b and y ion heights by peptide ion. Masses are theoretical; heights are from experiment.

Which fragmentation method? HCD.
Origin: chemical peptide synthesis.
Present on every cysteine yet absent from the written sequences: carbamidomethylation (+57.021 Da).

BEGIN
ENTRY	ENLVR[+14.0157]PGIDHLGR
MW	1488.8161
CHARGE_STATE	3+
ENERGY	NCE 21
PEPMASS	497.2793
Product m/z | rel. int. | assignment
:--- | :--- | :---
232.140 | 3.0 | y2
241.645 | 16.0 | y4²⁺
244.093 | 25.0 | b2
299.159 | 6.0 | y5²⁺
313.685 | 2.0 | b5²⁺
345.224 | 8.0 | y3
357.177 | 7.0 | b3
432.738 | 11.0 | y8²⁺
482.283 | 10.0 | y4
517.796 | 38.0 | y9²⁺
567.331 | 86.0 | y10²⁺
573.307 | 5.0 | b10²⁺
597.310 | 8.0 | y5
623.873 | 100.0 | y11²⁺
680.894 | 25.0 | y12²⁺
864.469 | 6.0 | y8
893.520 | 2.0 | b8
1008.547 | 3.0 | b9
END

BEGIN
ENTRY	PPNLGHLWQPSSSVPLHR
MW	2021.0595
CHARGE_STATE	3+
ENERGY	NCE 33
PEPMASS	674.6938
Product m/z | rel. int. | assignment
:--- | :--- | :---
175.119 | 13.0 | y1
261.661 | 4.0 | y4²⁺
308.664 | 7.0 | b6²⁺
309.156 | 5.0 | b3
312.178 | 4.0 | y2
365.206 | 9.0 | b7²⁺
422.240 | 4.0 | b4
458.245 | 19.0 | b8²⁺
479.261 | 5.0 | b5
490.270 | 13.0 | y9²⁺
522.315 | 36.0 | y4
570.801 | 2.0 | b10²⁺
616.320 | 29.0 | b6
621.383 | 5.0 | y5
708.415 | 9.0 | y6
729.404 | 35.0 | b7
772.410 | 3.0 | y13²⁺
795.447 | 17.0 | y7
855.952 | 9.0 | b16²⁺
882.479 | 20.0 | y8
914.484 | 5.0 | y16²⁺
915.484 | 13.0 | b8
963.011 | 2.0 | y17²⁺
979.532 | 100.0 | y9
1043.542 | 14.0 | b9
1107.591 | 7.0 | y10
1293.670 | 1.0 | y11
END

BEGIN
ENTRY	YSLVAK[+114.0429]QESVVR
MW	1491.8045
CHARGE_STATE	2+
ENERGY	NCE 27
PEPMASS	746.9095
Product m/z | rel. int. | assignment
:--- | :--- | :---
175.119 | 16.0 | y1
251.103 | 14.0 | b2
274.187 | 11.0 | y2
364.187 | 20.0 | b3
373.256 | 6.0 | y3
460.288 | 12.0 | y4
463.255 | 14.0 | b4
480.267 | 6.0 | y7²⁺
515.786 | 12.0 | y8²⁺
565.320 | 21.0 | y9²⁺
589.330 | 12.0 | y5
621.862 | 26.0 | y10²⁺
665.378 | 13.0 | y11²⁺
717.389 | 48.0 | y6
776.430 | 17.0 | b6
959.527 | 51.0 | y7
1030.564 | 100.0 | y8
1129.632 | 42.0 | y9
1219.632 | 8.0 | b10
1318.700 | 6.0 | b11
END

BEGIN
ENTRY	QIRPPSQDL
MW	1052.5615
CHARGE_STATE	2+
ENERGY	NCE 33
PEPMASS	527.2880
Product m/z | rel. int. | assignment
:--- | :--- | :---
132.102 | 75.0 | y1
242.150 | 13.2 | b2
247.129 | 77.9 | y2
340.198 | 2.9 | b6²⁺
375.187 | 4.4 | y3
398.251 | 42.7 | b3
404.227 | 5.9 | b7²⁺
461.741 | 33.8 | b8²⁺
495.304 | 8.8 | b4
559.272 | 7.4 | y5
592.357 | 2.9 | b5
656.325 | 64.7 | y6
679.389 | 33.8 | b6
807.447 | 57.4 | b7
812.426 | 100.0 | y7
922.474 | 76.5 | b8
925.510 | 16.2 | y8
END

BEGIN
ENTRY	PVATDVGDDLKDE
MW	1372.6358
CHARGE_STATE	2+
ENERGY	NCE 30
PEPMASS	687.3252
Product m/z | rel. int. | assignment
:--- | :--- | :---
148.060 | 4.0 | y1
197.128 | 100.0 | b2
263.087 | 12.0 | y2
268.166 | 53.0 | b3
369.213 | 15.0 | b4
391.182 | 40.0 | y3
484.240 | 35.0 | b5
504.266 | 28.0 | y4
556.285 | 1.0 | b11²⁺
583.309 | 13.0 | b6
613.799 | 21.0 | b12²⁺
619.293 | 12.0 | y5
638.799 | 1.0 | y12²⁺
640.330 | 2.0 | b7
734.320 | 5.0 | y6
755.357 | 5.0 | b8
791.342 | 33.0 | y7
870.384 | 19.0 | b9
890.410 | 21.0 | y8
983.468 | 6.0 | b10
1005.437 | 16.0 | y9
1106.485 | 26.0 | y10
1111.563 | 2.0 | b11
1177.522 | 72.0 | y11
1276.590 | 13.0 | y12
END

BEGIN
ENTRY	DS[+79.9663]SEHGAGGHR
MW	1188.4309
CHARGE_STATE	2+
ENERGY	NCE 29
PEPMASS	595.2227
Product m/z | rel. int. | assignment
:--- | :--- | :---
175.119 | 40.0 | y1
312.178 | 6.0 | y2
346.173 | 87.0 | y7²⁺
410.694 | 14.0 | y8²⁺
426.221 | 31.0 | y4
454.210 | 23.0 | y9²⁺
497.258 | 25.0 | y5
554.279 | 100.0 | y6
691.338 | 43.0 | y7
820.381 | 10.0 | y8
END

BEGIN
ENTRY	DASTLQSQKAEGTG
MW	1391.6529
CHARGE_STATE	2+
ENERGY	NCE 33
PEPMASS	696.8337
Product m/z | rel. int. | assignment
:--- | :--- | :---
177.087 | 51.6 | y2
187.071 | 100.0 | b2
234.108 | 25.0 | y3
274.103 | 35.9 | b3
363.151 | 9.4 | y4
375.151 | 28.1 | b4
434.188 | 7.8 | y5
453.220 | 7.8 | y9²⁺
480.243 | 4.7 | b9²⁺
488.235 | 25.0 | b5
509.762 | 3.1 | y10²⁺
515.762 | 1.6 | b10²⁺
560.286 | 1.6 | y11²⁺
562.283 | 50.0 | y6
580.283 | 10.9 | b11²⁺
616.294 | 9.4 | b6
690.342 | 20.3 | y7
703.326 | 6.2 | b7
777.374 | 89.1 | y8
831.384 | 6.2 | b8
905.432 | 48.4 | y9
959.479 | 1.6 | b9
1018.516 | 23.4 | y10
1030.516 | 18.8 | b10
1119.564 | 7.8 | y11
1159.559 | 20.3 | b11
1206.596 | 4.7 | y12
1216.580 | 6.2 | b12
END